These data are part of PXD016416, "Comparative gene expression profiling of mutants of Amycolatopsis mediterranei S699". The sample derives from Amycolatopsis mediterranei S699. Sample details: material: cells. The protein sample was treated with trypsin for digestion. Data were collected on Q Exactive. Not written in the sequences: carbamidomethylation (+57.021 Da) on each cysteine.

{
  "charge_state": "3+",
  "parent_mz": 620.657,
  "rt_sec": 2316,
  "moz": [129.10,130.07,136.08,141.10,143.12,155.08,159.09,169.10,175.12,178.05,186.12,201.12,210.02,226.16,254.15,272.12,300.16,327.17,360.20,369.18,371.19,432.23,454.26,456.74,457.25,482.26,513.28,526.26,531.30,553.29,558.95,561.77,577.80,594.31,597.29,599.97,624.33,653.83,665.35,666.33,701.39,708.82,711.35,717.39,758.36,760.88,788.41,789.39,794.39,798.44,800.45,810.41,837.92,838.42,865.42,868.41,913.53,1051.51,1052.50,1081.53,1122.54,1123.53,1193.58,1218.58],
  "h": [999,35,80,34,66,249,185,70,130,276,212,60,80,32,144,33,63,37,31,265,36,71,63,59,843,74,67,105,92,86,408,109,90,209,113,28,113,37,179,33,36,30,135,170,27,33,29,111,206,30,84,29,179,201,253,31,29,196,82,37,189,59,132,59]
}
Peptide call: GKPGVDLAAWAEAHPGAGR
Match probability: 99%
Could also be: none close
Modified residues: none; Explained intensity: 64%; Bond coverage: 15 of 18; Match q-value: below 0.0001; From protein: Methyltransferase type 12 (RAM_23670, A0A9R0U9W5); Taxon: Amycolatopsis mediterranei; Neutral mass: 1858.949 Da; Order taken from the database: G1-K2, G16-G18
Labelled peaks: 457.25 [y5]; 558.95 [y17^3+]; 369.18 [internal PGVD]; 865.42 [y9]; 155.08 [internal PG]; 186.12 [b2]; 594.31 [y6]; 794.39 [y8]; 838.42 [y17^2+ iso1]; 1051.51 [y10]; 1122.54 [y11]; 159.09 [Imm-W]; 665.35 [y7]; 837.92 [y17^2+]; 254.15 [internal PGV]; 711.35 [y14^2+]; 1193.58 [y12]; 175.12 [y1]; 597.29 [y12^2+]; 789.39 [y16^2+]; 561.77 [y11^2+]; 526.26 [y10^2+]; 553.29 [internal PGVDLA]; 482.26 [internal PGVDL]; 169.10 [b2-NH3]; 300.16 [internal DLA]; 653.83 [y13^2+]; 371.19 [internal DLAA]; 760.88 [y15^2+]; 272.12 [internal GVD]; 226.16 [internal KP]; 360.20 [y4]